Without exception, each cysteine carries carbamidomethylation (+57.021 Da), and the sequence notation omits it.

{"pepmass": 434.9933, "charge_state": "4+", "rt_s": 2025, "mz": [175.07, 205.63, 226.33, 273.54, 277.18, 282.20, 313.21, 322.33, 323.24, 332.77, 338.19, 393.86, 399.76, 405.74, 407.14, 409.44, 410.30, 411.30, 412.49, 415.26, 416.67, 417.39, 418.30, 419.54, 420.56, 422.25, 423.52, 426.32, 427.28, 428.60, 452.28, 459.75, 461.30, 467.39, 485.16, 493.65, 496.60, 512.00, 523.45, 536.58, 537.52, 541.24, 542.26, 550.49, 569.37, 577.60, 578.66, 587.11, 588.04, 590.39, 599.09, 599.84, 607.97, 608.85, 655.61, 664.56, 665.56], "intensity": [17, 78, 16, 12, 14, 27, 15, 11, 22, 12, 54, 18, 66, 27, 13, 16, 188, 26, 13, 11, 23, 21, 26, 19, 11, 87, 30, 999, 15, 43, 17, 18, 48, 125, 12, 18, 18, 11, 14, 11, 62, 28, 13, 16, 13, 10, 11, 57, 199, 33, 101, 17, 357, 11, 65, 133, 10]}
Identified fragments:
- 205.63: y_4^2+
- 282.20: b_5^2+
- 338.19: b_3
- 410.30: y_4
- 411.30: y_4 iso1
- 418.30: b_4-NH3
- 467.39: y_13^3+
- 537.52: y_10^2+
- 588.04: y_11^2+
- 599.09: b_11-H2O^2+
- 607.97: b_11^2+
- 664.56: b_12^2+ or b_6
Match: GR[Label:13C(6)15N(4)]NPQTGK[Label:13C(6)15N(2)]EIDIPASK[Label:13C(6)15N(2)]
Chance of being right: 0.99
PTMs: a heavy SILAC label on R2, a heavy SILAC label on K8 and a heavy SILAC label on K16
Calculated monoisotopic mass: 1735.9427 Da
Precursor error: +0.8 ppm
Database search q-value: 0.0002
Neutral mass: 1735.944 Da

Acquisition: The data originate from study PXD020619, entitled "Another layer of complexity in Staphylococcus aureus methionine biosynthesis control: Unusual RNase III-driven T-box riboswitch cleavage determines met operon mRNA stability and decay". The sample was sourced from Staphylococcus aureus subsp. aureus str. Newman. Peptides were generated by digestion with trypsin. Tandem mass spectra were obtained by CID. Fragment masses are of low resolution, good to about 0.5 m/z.